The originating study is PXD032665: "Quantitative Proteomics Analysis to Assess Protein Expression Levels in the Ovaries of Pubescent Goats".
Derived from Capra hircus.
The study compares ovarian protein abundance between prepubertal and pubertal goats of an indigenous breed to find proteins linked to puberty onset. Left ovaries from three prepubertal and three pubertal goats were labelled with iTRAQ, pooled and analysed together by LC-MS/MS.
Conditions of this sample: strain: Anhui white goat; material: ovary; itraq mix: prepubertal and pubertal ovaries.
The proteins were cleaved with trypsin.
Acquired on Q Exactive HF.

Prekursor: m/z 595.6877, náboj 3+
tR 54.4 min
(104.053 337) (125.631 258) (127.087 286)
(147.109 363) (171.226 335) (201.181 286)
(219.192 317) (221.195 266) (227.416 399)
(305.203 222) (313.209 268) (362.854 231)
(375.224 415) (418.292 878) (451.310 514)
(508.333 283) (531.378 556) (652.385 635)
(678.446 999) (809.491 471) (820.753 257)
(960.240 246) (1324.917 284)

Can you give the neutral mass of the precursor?
M = (m/z − 1.00728) × 3 = 1784.041 Da.

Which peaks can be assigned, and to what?
y1 = 451.310; y2 = 508.333; y4 = 652.385; y5++ = 375.224; b1 = 418.292; b2 = 531.378; b3 = 678.446; b4 = 809.491; Imm-M = 104.053

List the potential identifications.
[iTRAQ8plex]-IIFMIGGPGSGK[iTRAQ8plex] (confident)

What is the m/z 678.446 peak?
m/z 678.446 is b3: the first 3 residues (IIF), charge 1+.